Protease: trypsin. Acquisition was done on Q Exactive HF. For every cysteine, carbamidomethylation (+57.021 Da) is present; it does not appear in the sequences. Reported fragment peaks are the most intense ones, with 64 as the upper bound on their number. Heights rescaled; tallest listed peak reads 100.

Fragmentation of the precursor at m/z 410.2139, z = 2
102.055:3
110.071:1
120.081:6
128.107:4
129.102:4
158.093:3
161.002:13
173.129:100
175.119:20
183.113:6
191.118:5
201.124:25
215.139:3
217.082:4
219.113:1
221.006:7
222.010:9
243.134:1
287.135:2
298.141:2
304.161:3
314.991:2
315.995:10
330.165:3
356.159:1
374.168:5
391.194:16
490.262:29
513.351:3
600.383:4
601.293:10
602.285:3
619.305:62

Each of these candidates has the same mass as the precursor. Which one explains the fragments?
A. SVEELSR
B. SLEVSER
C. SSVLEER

Candidate B. Compare the matched b and y ions: 1 for A, 7 for B and 2 for C.

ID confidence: near certain, 99%
Assignments: 175.119 y1, 304.161 y2, 391.194 y3, 490.262 y4, 619.305 y5, 201.124 b2, 330.165 b3, 158.093 y1-NH3, 287.135 y2-NH3, 374.168 y3-NH3, 601.293 y5-H2O, 183.113 b2-H2O, 173.129 a2, 215.139 internal-LE-CO, 217.082 internal-SE, 243.134 internal-LE, 102.055 immonium E